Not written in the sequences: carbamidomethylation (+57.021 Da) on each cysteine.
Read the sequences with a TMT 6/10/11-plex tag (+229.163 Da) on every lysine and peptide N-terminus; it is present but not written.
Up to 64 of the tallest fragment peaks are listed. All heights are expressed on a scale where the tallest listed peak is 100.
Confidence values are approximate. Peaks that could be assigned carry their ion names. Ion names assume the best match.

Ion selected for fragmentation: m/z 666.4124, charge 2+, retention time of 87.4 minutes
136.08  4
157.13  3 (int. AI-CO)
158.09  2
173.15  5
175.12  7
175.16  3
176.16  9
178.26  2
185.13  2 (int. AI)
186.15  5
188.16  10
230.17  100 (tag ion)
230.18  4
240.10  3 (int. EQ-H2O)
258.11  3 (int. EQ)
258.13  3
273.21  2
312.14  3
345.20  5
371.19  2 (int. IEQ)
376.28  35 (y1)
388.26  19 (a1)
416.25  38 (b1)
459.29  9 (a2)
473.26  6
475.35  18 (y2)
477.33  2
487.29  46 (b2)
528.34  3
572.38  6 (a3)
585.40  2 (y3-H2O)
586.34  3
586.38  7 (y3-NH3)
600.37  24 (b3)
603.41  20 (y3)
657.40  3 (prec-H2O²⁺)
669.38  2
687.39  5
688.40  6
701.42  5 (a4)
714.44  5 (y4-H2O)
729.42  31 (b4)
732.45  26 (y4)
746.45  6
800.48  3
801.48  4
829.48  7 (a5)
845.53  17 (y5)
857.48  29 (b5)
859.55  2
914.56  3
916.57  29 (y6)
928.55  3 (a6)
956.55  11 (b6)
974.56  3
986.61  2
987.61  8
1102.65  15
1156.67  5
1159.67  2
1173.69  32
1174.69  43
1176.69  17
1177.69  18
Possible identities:
- WAIEQVK - almost certain, 99%
Chemical formula: C57[13C]8H104N12[15N]2O15 | Calculated mass: 1330.8015 Da | Error: +6.6 ppm | Cleavages seen: 6 of 6 | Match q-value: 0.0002 | Taxon: Desulfitobacterium hafniense | Stretches of unproven order: none
Apparently also in the isolation window: DQITILSGVR/2 at m/z 665.90, with y1 = 175.12, b2 = 473.26, b3 = 586.34, b4 = 687.39, b5 = 800.48, y9 = 986.61

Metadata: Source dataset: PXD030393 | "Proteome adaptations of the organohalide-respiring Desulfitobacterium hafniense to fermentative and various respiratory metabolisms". The biological material was derived from Desulfitobacterium hafniense DCB-2. Recorded for this sample: strain: DCB-2; material: cells; extract: OFF-Gel peptide fraction; fraction: 07. Proteins were proteolysed with trypsin. The fragmentation method was HCD, and the measurements were made on Orbitrap Fusion Lumos.